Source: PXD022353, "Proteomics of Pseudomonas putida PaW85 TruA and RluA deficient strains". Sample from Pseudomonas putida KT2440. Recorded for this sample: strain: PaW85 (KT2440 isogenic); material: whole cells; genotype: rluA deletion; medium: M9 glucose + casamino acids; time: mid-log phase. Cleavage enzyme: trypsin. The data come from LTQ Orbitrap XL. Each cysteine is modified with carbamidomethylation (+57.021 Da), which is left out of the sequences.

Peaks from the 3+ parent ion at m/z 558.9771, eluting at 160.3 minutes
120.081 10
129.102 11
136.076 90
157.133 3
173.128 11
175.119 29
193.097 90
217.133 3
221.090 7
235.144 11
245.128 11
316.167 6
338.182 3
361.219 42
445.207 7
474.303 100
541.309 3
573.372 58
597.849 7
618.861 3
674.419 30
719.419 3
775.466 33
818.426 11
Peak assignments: 175.119 y1 +R; 361.219 y3 +SV; 474.303 y4 +L; 573.372 y5 +V; 674.419 y6 +T; 775.466 y7 +T; 221.090 b2 +GY; 618.861 y11-H2O(2+); 193.097 a2; 338.182 int(SIH); 136.076 immonium Y
Candidate: GYSIHTLQTTVLSVR
Estimated confidence: 99%
Elemental formula: C74H123N21O23
Calculated mass: 1673.9101 Da
Precursor error: -0.4 ppm
Explained intensity: 83%